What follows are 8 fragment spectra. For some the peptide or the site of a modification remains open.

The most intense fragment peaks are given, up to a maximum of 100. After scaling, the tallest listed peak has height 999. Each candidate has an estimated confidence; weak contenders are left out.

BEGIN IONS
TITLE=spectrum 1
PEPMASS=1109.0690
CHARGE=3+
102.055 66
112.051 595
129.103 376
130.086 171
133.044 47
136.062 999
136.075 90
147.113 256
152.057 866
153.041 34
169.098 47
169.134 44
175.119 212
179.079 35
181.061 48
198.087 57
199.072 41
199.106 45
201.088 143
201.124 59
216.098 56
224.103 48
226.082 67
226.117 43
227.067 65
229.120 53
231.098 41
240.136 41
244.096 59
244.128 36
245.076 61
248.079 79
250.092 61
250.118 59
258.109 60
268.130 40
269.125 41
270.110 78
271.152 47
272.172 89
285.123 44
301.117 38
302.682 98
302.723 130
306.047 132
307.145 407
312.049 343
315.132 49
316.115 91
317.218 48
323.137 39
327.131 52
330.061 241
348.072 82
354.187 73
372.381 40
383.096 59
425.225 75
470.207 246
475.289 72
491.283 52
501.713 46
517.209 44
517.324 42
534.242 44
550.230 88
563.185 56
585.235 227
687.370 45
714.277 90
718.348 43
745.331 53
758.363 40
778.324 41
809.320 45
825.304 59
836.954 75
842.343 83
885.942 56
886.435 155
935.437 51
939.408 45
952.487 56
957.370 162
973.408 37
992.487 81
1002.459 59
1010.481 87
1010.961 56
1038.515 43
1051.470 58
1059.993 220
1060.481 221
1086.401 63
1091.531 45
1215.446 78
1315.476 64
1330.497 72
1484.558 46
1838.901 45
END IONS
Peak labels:
* 147.113 = y1
* 307.145 = y2
* 470.207 = y3
* 585.235 = y4
* 714.277 = y5
* 842.343 = y6
* 957.370 = y7
* 1086.401 = y8
* 1215.446 = y9
* 216.098 = b2
* 383.096 = b3
* 1315.476 = b13
* 129.103 = y1-H2O
* 130.086 = y1-NH3
* 825.304 = y6-NH3
* 1484.558 = y12-H3PO4
* 198.087 = b2-H2O
* 199.072 = b2-NH3
* 285.123 = b3-H3PO4
* 563.185 = b5-H2O
* 315.132 = int AEN
* 316.115 = int AED
* 102.055 = imm. E
* 133.044 = imm. C(cam)
* 136.075 = imm. Y
Candidate sequences:
- TNS(+79.97)PTSSSSAAEDIAENT(+79.97)ADEEDQEDYC(+57.02)K with an M+1 precursor: more likely than not

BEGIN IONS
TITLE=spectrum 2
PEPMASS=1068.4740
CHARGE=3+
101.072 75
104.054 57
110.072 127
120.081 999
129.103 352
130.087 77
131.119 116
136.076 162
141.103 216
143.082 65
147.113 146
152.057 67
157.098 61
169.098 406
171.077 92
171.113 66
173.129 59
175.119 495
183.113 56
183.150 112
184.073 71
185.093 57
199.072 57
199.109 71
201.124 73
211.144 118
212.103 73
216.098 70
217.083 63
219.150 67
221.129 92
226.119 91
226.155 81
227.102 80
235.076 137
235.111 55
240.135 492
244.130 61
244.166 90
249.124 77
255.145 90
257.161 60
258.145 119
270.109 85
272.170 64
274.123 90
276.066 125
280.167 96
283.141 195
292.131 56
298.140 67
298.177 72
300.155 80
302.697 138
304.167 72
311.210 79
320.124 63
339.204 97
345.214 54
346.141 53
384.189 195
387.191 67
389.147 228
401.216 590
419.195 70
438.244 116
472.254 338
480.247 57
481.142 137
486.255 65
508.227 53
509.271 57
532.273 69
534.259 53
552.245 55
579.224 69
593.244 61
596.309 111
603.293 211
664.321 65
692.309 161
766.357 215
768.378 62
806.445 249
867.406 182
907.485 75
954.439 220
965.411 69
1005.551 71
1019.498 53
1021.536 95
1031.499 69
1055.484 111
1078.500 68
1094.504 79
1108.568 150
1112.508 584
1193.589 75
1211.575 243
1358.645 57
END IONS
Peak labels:
* 175.119 = y1
* 304.167 = y2
* 401.216 = y3
* 472.254 = y4
* 603.293 = y5
* 766.357 = y6
* 867.406 = y7
* 954.439 = y8
* 1055.484 = y9
* 1112.508 = y10
* 1211.575 = y11
* 1358.645 = y12
* 274.123 = b2
* 389.147 = b3
* 593.244 = b5
* 692.309 = b6
* 965.411 = b9
* 1078.500 = b10
* 384.189 = y3-NH3
* 1094.504 = y10-H2O
* 129.103 = int GV-CO
* 141.103 = int AP-CO
* 157.098 = int GV
* 169.098 = int AP
* 171.113 = int VA
* 199.072 = int DT-H2O
* 199.109 = int PE-CO
* 217.083 = int DT
* 221.129 = int TF-CO
* 226.119 = int GVS-H2O
* 227.102 = int PE
* 240.135 = int VGT-H2O
* 244.130 = int GVS
* 249.124 = int TF
* 258.145 = int VGT
* 276.066 = int C(+57.02)D
* 298.140 = int APE
* 300.155 = int GEL
* 320.124 = int DFG
* 387.191 = int SGEL
* 419.195 = int DFGV
* 104.054 = imm. M
* 120.081 = imm. F
* 136.076 = imm. Y
Candidate sequences:
- LC(+57.02)DFGVSGELVNS(+79.97)VADTFVGTSTYMAPER with an M+1 precursor: about even
- LC(+57.02)DFGVSGELVNSVADT(+79.97)FVGTSTYMAPER with an M+1 precursor: about even
- LC(+57.02)DFGVSGELVN(+0.98)S(+79.97)VADTFVGTSTYMAPER: less likely

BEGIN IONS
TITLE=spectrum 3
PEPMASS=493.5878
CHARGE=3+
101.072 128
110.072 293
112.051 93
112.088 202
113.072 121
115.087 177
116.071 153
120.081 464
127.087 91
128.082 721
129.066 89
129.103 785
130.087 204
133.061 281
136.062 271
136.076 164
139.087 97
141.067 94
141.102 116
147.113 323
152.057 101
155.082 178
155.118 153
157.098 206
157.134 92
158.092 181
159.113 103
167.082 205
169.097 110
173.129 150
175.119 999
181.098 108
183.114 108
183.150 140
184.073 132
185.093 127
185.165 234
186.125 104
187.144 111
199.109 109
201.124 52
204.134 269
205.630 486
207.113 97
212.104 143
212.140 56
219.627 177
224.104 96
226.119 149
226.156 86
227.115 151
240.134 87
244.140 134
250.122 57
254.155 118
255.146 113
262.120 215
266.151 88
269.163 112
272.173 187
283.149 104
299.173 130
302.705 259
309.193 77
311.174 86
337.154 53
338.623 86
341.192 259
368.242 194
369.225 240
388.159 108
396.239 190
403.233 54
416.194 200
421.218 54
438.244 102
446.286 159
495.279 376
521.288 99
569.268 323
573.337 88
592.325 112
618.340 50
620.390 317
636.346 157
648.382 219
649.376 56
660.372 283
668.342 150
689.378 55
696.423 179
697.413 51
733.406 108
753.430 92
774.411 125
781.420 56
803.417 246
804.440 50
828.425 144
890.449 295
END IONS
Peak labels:
* 175.119 = y1
* 272.173 = y2
* 369.225 = y3
* 416.194 = y7++
* 244.140 = b2
* 341.192 = b3
* 438.244 = b4
* 219.627 = b4++
* 648.382 = b6
* 158.092 = y1-NH3
* 255.146 = y2-NH3
* 636.346 = y6-H3PO4
* 733.406 = y7-H3PO4
* 227.115 = b2-NH3
* 421.218 = b4-NH3
* 620.390 = a6
* 112.088 = imm. R-NH3
Candidate sequences:
- SRPPPLPPTS(+79.97)PPR: more likely than not
- SRPPPLPPT(+79.97)SPPR: less likely
The site of the modification is ambiguous.

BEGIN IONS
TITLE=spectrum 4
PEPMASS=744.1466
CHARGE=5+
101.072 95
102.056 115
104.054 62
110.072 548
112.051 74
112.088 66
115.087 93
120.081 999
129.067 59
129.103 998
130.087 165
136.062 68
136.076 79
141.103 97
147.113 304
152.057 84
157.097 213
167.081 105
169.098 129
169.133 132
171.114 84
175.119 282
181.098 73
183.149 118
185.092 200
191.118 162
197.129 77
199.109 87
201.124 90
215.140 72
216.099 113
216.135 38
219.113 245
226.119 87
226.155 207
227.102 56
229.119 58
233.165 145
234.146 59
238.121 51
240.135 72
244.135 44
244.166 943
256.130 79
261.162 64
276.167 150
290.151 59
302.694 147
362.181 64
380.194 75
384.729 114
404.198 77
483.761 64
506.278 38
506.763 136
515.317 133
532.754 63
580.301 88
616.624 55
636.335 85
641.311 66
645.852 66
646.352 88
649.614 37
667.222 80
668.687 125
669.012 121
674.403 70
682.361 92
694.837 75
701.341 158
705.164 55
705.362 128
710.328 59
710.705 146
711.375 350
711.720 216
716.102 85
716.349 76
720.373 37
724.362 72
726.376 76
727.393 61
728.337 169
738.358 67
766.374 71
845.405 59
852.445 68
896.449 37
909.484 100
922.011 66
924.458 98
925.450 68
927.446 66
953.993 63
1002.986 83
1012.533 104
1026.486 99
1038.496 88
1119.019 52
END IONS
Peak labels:
* 147.113 = y1
* 244.166 = y2
* 261.162 = b2
* 641.311 = b5
* 728.337 = b6
* 924.458 = b8
* 1038.496 = b9
* 129.103 = y1-H2O
* 130.087 = y1-NH3
* 226.155 = y2-H2O
* 705.362 = y12-H3PO4++
* 845.405 = y14-H2O++
* 710.328 = b6-H2O
* 404.198 = b7-H2O++
* 233.165 = a2
* 238.121 = int PSA-H2O
* 256.130 = int PSA
* 102.056 = imm. E
* 110.072 = imm. H
* 112.088 = imm. R-NH3
* 120.081 = imm. F
Candidate sequences:
- IFEHNSPVNTPSPSAATEEISKNDLES(+79.97)PERDPK with an M+1 precursor: about even
- IFEHNSPVNT(+79.97)PSPSAATEEISKNDLESPERDPK with an M+1 precursor: less likely
- IFEHNSPVNTPS(+79.97)PSAATEEISKNDLESPERDPK with an M+1 precursor: less likely
The site of the modification is ambiguous.

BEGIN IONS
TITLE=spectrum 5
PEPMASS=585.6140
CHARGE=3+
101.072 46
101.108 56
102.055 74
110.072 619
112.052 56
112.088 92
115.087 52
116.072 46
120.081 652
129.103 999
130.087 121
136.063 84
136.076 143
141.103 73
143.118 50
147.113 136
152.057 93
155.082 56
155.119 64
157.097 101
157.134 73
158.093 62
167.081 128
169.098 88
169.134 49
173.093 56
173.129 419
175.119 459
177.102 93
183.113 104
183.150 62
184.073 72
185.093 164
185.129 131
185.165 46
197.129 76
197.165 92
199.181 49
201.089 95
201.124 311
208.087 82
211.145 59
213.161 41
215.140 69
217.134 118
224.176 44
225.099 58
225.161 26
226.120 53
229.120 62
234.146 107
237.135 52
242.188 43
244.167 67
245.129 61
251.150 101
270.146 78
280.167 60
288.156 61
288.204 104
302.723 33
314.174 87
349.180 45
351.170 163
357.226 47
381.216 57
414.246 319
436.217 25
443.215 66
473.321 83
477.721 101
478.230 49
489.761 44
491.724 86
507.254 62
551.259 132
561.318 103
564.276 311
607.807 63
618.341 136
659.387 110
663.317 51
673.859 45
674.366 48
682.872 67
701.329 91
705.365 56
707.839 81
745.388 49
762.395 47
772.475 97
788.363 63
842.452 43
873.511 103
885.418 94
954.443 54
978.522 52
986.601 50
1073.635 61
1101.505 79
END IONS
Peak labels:
* 175.119 = y1
* 349.180 = y3
* 436.217 = y4
* 507.254 = y5
* 564.276 = y6
* 701.329 = y7
* 351.170 = y7++
* 788.363 = y8
* 885.418 = y9
* 443.215 = y9++
* 242.188 = b2
* 158.093 = y1-NH3
* 245.129 = y2-NH3
* 954.443 = y10-H3PO4
* 477.721 = y10-H3PO4++
* 1101.505 = y11-H3PO4
* 551.259 = y11-H3PO4++
* 607.807 = y12-H3PO4++
* 707.839 = y14-H3PO4++
* 224.176 = b2-H2O
* 225.161 = b2-NH3
* 101.108 = a1
* 314.174 = int LAE
* 102.055 = imm. E
* 110.072 = imm. H
* 112.088 = imm. R-NH3
* 120.081 = imm. F
Candidate sequences:
- KLAELFS(+79.97)PSHGASSSR with an M+1 precursor: almost certain

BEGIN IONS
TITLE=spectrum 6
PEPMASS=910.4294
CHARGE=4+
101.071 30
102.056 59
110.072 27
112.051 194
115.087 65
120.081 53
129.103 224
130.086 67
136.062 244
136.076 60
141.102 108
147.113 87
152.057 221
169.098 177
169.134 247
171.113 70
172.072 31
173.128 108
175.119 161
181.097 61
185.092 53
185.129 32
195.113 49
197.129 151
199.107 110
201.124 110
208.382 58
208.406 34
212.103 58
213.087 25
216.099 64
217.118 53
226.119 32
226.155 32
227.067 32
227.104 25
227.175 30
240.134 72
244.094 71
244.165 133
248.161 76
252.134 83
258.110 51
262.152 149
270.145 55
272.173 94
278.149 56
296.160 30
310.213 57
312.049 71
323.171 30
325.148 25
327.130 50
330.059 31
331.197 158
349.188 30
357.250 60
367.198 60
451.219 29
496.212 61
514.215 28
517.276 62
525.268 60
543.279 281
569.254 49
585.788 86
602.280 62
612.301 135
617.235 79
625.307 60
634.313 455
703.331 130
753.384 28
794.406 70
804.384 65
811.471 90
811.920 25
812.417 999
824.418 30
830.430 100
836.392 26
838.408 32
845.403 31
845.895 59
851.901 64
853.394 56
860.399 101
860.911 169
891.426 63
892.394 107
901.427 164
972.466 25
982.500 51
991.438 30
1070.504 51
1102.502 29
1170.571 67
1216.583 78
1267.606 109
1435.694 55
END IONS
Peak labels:
* 147.113 = y1
* 248.161 = y2
* 703.331 = y6
* 804.384 = y7
* 901.427 = y8
* 451.219 = y8++
* 972.466 = y9
* 1170.571 = y11
* 585.788 = y11++
* 1267.606 = y12
* 634.313 = y12++
* 1435.694 = y14
* 201.124 = b2
* 602.280 = b7
* 129.103 = y1-H2O
* 130.086 = y1-NH3
* 625.307 = y12-H2O++
* 240.134 = b3-H2O
* 173.128 = a2
* 244.094 = int GDA
* 252.134 = int PAT-H2O
* 270.145 = int PAT
* 278.149 = int PTP-H2O
* 296.160 = int PTP
* 310.213 = int PVI
* 327.130 = int PND
* 367.198 = int APPT
* 102.056 = imm. E
Candidate sequences:
- SLGDASAPATS(+79.97)PTPDSGSPVIAAAPAPPTAPTPNDETK with an M+2 precursor: less likely
- SLGDASAPATSPTPDSGS(+79.97)PVIAAAPAPPTAPTPNDETK with an M+2 precursor: less likely
- SLGDASAPATSPT(+79.97)PDSGSPVIAAAPAPPTAPTPNDETK with an M+2 precursor: less likely
- SLGDASAPAT(+79.97)SPTPDSGSPVIAAAPAPPTAPTPNDETK with an M+2 precursor: less likely
The site of the modification is ambiguous.

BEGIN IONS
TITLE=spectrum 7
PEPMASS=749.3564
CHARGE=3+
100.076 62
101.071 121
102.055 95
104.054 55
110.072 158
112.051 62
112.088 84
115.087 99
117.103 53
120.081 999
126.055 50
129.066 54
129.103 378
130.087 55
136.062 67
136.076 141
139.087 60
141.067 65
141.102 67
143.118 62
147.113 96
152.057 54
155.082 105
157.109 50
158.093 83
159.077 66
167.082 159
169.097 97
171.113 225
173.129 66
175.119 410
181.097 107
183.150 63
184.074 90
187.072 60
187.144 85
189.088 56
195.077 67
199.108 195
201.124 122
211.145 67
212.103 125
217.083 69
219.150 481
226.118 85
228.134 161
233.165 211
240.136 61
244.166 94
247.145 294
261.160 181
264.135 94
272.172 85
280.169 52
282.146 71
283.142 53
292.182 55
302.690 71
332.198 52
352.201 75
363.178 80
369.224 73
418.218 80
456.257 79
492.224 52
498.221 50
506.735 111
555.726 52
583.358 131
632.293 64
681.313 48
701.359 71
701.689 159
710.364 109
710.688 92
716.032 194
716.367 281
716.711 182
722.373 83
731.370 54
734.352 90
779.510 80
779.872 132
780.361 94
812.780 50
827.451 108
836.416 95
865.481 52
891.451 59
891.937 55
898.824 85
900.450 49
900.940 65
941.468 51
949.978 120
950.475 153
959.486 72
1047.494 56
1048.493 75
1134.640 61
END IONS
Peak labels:
* 175.119 = y1
* 272.172 = y2
* 369.224 = y3
* 456.257 = y4
* 555.726 = b9++
* 157.109 = y1-H2O
* 158.093 = y1-NH3
* 352.201 = y3-NH3
* 506.735 = b9-H3PO4++
* 716.032 = precursor-H3PO4+++
* 102.055 = imm. E
* 112.088 = imm. R-NH3
* 716.367 = precursor-H3PO4+++ isotope
Candidate sequences:
- RGNRTS(+79.97)NEDNGPSPLLSPPR with an M+2 precursor: about even
- RGNRT(+79.97)SNEDNGPSPLLSPPR with an M+2 precursor: less likely
The site of the modification is ambiguous.

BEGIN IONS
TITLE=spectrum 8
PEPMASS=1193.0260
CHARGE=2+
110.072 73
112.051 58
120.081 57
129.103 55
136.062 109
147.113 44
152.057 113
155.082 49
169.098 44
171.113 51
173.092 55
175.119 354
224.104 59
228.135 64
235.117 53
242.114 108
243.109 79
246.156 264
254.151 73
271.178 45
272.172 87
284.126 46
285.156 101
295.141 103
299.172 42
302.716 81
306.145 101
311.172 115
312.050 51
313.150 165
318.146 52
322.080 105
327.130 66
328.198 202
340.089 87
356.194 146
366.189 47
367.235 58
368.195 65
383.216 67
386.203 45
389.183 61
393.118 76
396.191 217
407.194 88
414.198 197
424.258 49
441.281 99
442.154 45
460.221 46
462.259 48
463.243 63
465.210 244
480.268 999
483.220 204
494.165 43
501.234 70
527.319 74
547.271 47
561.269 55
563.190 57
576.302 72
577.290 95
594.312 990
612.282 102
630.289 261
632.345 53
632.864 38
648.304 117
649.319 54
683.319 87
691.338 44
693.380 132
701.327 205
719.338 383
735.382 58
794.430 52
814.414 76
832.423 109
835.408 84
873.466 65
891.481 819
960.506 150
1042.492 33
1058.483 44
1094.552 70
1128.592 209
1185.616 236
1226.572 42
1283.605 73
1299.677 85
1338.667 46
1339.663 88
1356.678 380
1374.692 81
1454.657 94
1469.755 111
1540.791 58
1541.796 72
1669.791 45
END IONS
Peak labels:
* 175.119 = y1
* 246.156 = y2
* 383.216 = y3
* 480.268 = y4
* 594.312 = y5
* 693.380 = y6
* 794.430 = y7
* 891.481 = y8
* 1058.483 = y9
* 1226.572 = y11
* 1283.605 = y12
* 1454.657 = y14
* 340.089 = b3
* 366.189 = y3-NH3
* 462.259 = y4-H2O
* 463.243 = y4-NH3
* 577.290 = y5-NH3
* 873.466 = y8-H2O
* 960.506 = y9-H3PO4
* 1128.592 = y11-H3PO4
* 1185.616 = y12-H3PO4
* 1356.678 = y14-H3PO4
* 1469.755 = y15-H3PO4
* 735.382 = y15-H3PO4++
* 1540.791 = y16-H3PO4
* 242.114 = b3-H3PO4
* 322.080 = b3-H2O
* 313.150 = b4-H3PO4
* 393.118 = b4-H2O
* 414.198 = b5-H3PO4
* 494.165 = b5-H2O
* 501.234 = b6-H3PO4
* 648.304 = b7-H3PO4
* 719.338 = b8-H3PO4
* 832.423 = b9-H3PO4
* 155.082 = int GP
* 169.098 = int PA
* 171.113 = int IG
* 173.092 = int AT
* 285.156 = int IGN
* 306.145 = int SFA
* 311.172 = int VNP
* 356.194 = int AIGN
* 407.194 = int ATSF
* 110.072 = imm. H
* 120.081 = imm. F
* 1541.796 = y16-H3PO4 isotope
Candidate sequences:
- S(+79.97)ATATSFAIGNGPAS(+79.97)PTVNPHAR with an M+1 precursor: about even
- SAT(+79.97)ATSFAIGNGPAS(+79.97)PTVNPHAR with an M+1 precursor: about even
The site of the modification is ambiguous.

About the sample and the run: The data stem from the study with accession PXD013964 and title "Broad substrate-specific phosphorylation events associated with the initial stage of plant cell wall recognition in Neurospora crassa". The biological source of the sample is Neurospora crassa. The peptides come from proteins digested with trypsin. Data acquired on Q Exactive.